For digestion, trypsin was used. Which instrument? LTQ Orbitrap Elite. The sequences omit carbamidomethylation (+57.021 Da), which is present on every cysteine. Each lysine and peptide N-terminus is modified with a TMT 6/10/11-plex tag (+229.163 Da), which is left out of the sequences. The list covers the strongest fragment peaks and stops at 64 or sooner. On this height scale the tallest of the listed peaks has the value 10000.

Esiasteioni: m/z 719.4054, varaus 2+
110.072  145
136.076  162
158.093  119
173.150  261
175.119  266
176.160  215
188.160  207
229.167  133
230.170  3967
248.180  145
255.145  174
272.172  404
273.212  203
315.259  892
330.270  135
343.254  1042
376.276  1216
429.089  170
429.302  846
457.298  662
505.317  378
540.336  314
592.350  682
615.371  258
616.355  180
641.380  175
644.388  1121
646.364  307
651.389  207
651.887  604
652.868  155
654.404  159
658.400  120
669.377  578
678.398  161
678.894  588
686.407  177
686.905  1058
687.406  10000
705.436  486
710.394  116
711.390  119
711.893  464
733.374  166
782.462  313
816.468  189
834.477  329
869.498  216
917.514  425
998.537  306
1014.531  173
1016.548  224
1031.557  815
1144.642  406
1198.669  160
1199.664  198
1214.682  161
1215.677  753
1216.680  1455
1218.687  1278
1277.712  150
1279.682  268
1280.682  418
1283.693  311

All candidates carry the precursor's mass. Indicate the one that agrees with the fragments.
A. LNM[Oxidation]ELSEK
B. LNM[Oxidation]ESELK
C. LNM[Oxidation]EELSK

A, peptide LNM[Oxidation]ELSEK.

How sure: very strong, 99%
Identified fragments: 230.170 is tag ion, 315.259 is a1, 343.254 is b1, 376.276 is y1, 429.302 is a2, 457.298 is b2, 505.317 is y2, 540.336 is b3-CH4SO, 592.350 is y3, 669.377 is b4-CH4SO, 687.406 is parent-CH4SO(2+), 705.436 is y4, 710.394 is parent-H2O(2+), 733.374 is b4, 782.462 is b5-CH4SO, 816.468 is y5-H2O, 834.477 is y5, 869.498 is b6-CH4SO, 917.514 is y6-CH4SO, 998.537 is b7-CH4SO, 1031.557 is y7-CH4SO